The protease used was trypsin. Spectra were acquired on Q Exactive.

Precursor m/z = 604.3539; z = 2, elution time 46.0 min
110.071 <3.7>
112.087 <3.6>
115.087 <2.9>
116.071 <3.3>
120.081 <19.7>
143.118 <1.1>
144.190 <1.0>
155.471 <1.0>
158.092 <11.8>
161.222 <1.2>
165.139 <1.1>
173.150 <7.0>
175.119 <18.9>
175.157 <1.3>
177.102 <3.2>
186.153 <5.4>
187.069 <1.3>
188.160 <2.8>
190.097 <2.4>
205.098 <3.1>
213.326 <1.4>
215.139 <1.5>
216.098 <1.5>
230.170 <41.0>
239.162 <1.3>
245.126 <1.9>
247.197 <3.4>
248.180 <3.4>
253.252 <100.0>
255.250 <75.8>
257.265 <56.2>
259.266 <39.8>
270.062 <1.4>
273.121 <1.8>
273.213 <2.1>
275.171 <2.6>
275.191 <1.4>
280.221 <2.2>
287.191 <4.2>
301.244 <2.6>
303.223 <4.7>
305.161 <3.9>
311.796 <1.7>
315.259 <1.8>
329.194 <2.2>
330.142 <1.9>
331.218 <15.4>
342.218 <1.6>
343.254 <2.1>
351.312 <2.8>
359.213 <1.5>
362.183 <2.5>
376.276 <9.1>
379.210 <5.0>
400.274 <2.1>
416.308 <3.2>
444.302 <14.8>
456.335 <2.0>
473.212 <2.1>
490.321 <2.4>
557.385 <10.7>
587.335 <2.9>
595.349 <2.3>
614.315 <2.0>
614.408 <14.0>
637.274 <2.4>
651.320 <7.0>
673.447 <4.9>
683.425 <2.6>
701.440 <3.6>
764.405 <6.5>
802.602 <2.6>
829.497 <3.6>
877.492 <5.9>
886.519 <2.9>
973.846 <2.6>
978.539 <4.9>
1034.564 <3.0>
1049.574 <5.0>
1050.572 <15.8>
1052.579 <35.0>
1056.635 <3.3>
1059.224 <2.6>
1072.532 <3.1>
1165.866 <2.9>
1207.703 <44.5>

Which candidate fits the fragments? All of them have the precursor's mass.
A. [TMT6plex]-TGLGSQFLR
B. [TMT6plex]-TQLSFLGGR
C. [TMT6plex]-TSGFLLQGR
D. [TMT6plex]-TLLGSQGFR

Candidate D. Number of matched b and y ions: 3 for A, 3 for B, 3 for C and 12 for D.

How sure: 0.99
Peak assignments:
m/z 175.119: y1
m/z 379.210: y3
m/z 651.320: y6
m/z 764.405: y7
m/z 877.492: y8
m/z 331.218: b1
m/z 444.302: b2
m/z 557.385: b3
m/z 614.408: b4
m/z 701.440: b5
m/z 829.497: b6
m/z 886.519: b7
m/z 158.092: y1-NH3
m/z 305.161: y2-NH3
m/z 362.183: y3-NH3
m/z 683.425: b5-H2O
m/z 303.223: a1
m/z 416.308: a2
m/z 673.447: a5
m/z 595.349: precursor-H2O(2+)
m/z 1207.703: precursor
m/z 273.121: int. GSQ
m/z 330.142: int. GSQG
m/z 112.087: R-NH3 immonium
m/z 120.081: F immonium
m/z 230.170: cleaved tag